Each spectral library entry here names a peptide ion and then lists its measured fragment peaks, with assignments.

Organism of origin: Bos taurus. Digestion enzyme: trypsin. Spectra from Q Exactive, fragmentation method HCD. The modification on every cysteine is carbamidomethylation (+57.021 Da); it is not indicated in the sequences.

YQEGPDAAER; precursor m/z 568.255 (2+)
<peaks>
moz = 147.044; I = 4
moz = 147.113; I = 6
moz = 155.034; I = 6
moz = 155.081; I = 3; ion = GP internal
moz = 156.065; I = 7
moz = 173.092; I = 3
moz = 173.129; I = 4
moz = 175.119; I = 28; ion = y1+
moz = 181.060; I = 5
moz = 181.097; I = 49
moz = 187.073; I = 3; ion = EG internal
moz = 193.098; I = 3
moz = 212.102; I = 4
moz = 213.087; I = 4; ion = PD internal
moz = 216.173; I = 7
moz = 216.198; I = 35
moz = 225.099; I = 5
moz = 226.155; I = 3
moz = 241.082; I = 4
moz = 242.022; I = 7
moz = 244.166; I = 11
moz = 258.077; I = 5
moz = 258.108; I = 6; ion = QE internal
moz = 258.146; I = 4
moz = 265.120; I = 3
moz = 272.172; I = 38
moz = 275.102; I = 20; ion = b2-NH3+
moz = 278.845; I = 3
moz = 289.018; I = 12
moz = 290.144; I = 7
moz = 292.130; I = 47; ion = b2+
moz = 303.989; I = 12
moz = 304.163; I = 4; ion = y2+
moz = 358.171; I = 5; ion = y7++
moz = 365.156; I = 12
moz = 375.199; I = 6; ion = y3+
moz = 404.149; I = 4; ion = b3-NH3+
moz = 421.172; I = 9; ion = b3+
moz = 446.236; I = 23; ion = y4+
moz = 462.761; I = 9
moz = 477.716; I = 19; ion = y9-H2O++
moz = 559.747; I = 10; ion = prec-NH3++
moz = 561.265; I = 5; ion = y5+
moz = 585.766; I = 5
moz = 658.316; I = 23; ion = y6+
moz = 660.320; I = 7
moz = 679.311; I = 7
moz = 715.338; I = 66; ion = y7+
moz = 718.286; I = 5
moz = 720.837; I = 6
moz = 775.328; I = 4
moz = 791.357; I = 4
moz = 826.371; I = 21; ion = y8-H2O+
moz = 844.380; I = 100; ion = y8+
moz = 846.325; I = 13
moz = 955.417; I = 18; ion = y9-NH3+
moz = 1000.376; I = 4
</peaks>
P(correct): 99%